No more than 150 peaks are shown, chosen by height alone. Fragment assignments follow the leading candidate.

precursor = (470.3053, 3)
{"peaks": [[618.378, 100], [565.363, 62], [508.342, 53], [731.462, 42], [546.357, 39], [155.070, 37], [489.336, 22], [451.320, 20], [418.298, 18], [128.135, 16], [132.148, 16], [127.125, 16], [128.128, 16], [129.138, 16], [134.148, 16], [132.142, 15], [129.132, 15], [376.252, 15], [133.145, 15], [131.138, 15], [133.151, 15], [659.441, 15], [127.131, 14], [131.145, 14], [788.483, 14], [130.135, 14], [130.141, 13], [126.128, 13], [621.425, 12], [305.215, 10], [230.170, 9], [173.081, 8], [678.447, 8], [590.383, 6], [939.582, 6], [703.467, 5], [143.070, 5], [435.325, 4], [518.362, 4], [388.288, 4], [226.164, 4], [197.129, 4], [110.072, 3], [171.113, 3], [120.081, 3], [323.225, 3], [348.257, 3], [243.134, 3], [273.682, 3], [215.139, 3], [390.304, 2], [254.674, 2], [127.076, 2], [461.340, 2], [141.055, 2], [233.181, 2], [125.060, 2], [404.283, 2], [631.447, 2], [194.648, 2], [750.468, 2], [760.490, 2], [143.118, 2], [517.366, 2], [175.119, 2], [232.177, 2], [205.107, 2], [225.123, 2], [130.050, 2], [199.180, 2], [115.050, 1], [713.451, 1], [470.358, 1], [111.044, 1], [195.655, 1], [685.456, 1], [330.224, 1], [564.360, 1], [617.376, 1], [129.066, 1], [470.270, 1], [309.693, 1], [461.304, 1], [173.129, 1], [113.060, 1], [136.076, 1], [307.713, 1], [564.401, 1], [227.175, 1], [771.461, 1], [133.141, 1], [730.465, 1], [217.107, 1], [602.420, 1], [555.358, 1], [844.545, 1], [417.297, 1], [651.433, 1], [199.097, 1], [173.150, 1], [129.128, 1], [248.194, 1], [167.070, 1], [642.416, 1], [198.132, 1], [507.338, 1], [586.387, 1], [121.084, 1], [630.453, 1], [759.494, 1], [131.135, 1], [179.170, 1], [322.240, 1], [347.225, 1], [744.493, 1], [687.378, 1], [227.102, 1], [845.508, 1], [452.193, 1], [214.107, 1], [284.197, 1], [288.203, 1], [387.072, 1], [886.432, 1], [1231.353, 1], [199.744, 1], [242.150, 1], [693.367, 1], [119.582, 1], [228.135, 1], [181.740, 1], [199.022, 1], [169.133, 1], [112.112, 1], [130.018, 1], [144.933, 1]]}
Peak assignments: 451.32 y1 +K(tmtpro), 226.16 y1 2+, 508.34 y2 +G, 254.67 y2 2+, 565.36 y3 +G, 678.45 y4 +L, 376.25 b1 +(tmtpro)-A, 489.34 b2 +I, 618.38 b3 +E, 731.46 b4 +I, 844.55 b5 +L, 713.45 b4-H2O, 348.26 a1, 461.34 a2, 590.38 a3, 703.47 a4, 115.05 internal-GG, 143.12 internal-LG-CO, 171.11 internal-LG, 199.18 internal-IL-CO, 215.14 internal-IE-CO, 225.12 internal-IE-H2O, 227.18 internal-IL, 228.14 internal-LGG, 243.13 internal-IE, 284.20 internal-ILG, 305.22 whole tag, 126.13 reporter ion, 127.13 reporter ion, 127.13 reporter ion, 128.13 reporter ion, 128.14 reporter ion, 129.13 reporter ion, 129.13 reporter ion, 129.14 reporter ion, 130.14 reporter ion, 130.14 reporter ion, 131.14 reporter ion, 131.14 reporter ion, 131.15 reporter ion, 132.14 reporter ion, 132.15 reporter ion, 133.14 reporter ion, 133.15 reporter ion, 133.15 reporter ion, 134.15 reporter ion
Top candidate: (tmtpro)-AIEILGGK(tmtpro) (confidence 95%)
PTMs: a TMTpro tag on the N-terminus and a TMTpro tag on K8 | Elemental formula: C52[13C]14H115N11[15N]4O17 | Intensity explained: 70% | Bond coverage: 7 of 7 | Protein's organism: Python bivittatus | Residues whose order the peaks leave open: none

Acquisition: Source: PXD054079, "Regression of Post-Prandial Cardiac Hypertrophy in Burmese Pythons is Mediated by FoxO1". The specimen is from Python bivittatus. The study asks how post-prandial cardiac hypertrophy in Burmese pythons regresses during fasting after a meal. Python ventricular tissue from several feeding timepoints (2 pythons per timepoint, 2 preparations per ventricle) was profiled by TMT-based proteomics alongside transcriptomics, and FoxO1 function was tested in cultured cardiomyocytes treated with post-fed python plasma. Conditions of this sample: material: heart ventricle tissue; mixed: pooled feeding timepoints (TMT multiplex). Protease used: trypsin. Acquisition was done on Q Exactive HF-X. Fragments with a clear isotope pattern were recalculated as singly charged ions.